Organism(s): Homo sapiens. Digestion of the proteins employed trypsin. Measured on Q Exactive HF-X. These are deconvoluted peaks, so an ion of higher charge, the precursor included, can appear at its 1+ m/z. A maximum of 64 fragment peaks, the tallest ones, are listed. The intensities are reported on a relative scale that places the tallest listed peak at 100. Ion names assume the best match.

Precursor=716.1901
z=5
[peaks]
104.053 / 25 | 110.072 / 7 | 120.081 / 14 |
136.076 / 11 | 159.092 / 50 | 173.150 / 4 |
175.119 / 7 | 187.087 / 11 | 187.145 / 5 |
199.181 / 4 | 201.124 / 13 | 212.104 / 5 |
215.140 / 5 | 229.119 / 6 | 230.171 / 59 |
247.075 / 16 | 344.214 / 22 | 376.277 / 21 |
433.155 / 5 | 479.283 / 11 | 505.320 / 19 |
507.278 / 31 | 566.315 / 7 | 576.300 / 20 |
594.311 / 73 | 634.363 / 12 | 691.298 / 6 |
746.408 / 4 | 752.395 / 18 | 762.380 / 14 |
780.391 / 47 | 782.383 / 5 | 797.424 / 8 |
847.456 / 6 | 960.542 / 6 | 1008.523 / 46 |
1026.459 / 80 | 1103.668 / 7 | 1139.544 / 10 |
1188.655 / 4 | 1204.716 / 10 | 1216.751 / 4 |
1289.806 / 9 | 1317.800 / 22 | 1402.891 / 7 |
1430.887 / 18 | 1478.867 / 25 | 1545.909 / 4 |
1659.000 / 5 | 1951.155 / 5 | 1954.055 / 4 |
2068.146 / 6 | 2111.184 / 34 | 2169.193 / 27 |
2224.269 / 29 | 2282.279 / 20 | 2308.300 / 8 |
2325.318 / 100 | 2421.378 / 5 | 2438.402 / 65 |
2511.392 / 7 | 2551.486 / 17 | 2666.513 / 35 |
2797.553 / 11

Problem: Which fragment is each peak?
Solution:
  2325.318 y_13
  1026.459 b_6
  594.311 b_3
  2438.402 y_14
  230.171 cleaved tag
  159.092 immonium W
  780.391 b_4
  1008.523 y_6
  2111.184 y_11
  507.278 b_2
  2224.269 y_12
  1478.867 y_8
  104.053 immonium M
  344.214 b_1
  376.277 y_1
  576.300 b_3-H2O
  505.320 y_2
  752.395 a_4
  2551.486 y_15
  247.075 int. MD
  762.380 b_4-H2O
  201.124 int. DI-CO
  634.363 y_3
  2797.553 y_17
  479.283 a_2
  136.076 immonium Y
  1139.544 b_7
  797.424 y_4
  2308.300 y_13-NH3
  566.315 a_3
  229.119 int. DI
  1951.155 y_10
  212.104 int. PN
  215.140 int. IT
  433.155 int. WMD
  2421.378 y_14-NH3
  187.145 int. IT-CO
  746.408 int. IC[+57.0215]K[+229.1629]D

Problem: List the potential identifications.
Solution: [+229.1629]-NYSWMDIITIC[+57.0215]K[+229.1629]DK[+229.1629]LPNYEEK[+229.1629]
Confidence: 0.99

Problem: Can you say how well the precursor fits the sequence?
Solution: Calc. m/z 716.1909, error -1.1 ppm.